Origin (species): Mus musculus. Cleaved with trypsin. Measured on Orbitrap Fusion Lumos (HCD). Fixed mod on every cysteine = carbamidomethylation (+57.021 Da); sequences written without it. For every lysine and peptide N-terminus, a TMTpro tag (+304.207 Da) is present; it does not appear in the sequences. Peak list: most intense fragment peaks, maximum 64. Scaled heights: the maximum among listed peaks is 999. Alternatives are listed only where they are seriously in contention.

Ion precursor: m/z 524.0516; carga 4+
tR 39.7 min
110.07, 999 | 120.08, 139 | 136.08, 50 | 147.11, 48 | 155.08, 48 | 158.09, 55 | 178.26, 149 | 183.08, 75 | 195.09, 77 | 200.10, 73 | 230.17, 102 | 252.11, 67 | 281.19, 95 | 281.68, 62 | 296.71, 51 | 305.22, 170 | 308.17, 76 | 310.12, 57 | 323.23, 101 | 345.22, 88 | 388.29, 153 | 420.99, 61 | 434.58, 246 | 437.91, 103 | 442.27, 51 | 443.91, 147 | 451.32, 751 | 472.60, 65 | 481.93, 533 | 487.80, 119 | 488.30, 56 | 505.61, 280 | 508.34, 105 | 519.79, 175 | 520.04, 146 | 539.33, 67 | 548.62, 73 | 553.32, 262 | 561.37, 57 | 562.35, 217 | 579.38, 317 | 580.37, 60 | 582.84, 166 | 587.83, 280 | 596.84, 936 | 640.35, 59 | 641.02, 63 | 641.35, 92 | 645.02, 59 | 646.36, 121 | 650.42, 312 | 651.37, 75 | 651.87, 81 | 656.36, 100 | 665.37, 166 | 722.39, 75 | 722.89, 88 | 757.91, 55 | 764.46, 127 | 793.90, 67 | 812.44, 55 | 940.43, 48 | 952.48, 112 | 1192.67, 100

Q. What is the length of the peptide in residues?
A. A total of 13 residues.

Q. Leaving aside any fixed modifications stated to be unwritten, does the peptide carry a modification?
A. No modification to report.

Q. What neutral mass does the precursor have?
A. Applying (m/z − 1.00728) × 4 yields 2092.177 Da.

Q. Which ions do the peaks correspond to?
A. 451.32 y1; 579.38 y2; 650.42 y3; 764.46 y4; 345.22 b3^2; 487.80 b6^2; 553.32 b7^2; 1192.67 b8; 596.84 b8^2; 665.37 b9^2; 443.91 b9^3; 722.39 b10^2; 481.93 b10^3; 757.91 b11^2; 505.61 b11^3; 561.37 y2-18; 562.35 y2-17; 281.68 y2-17^2; 587.83 b8-18^2; 656.36 b9-18^2; 519.79 precursor-17^4; 200.10 internal AQ; 252.11 internal HN; 110.07 immonium H; 305.22 whole tag; 520.04 precursor-17^4 13C; 722.89 b10^2 13C

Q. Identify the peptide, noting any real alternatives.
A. LRDALTMSHNAQK (very high)

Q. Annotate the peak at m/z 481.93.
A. That's b10^3 at m/z 481.93, in other words the first 10 residues (LRDALTMSHN), charge 3+.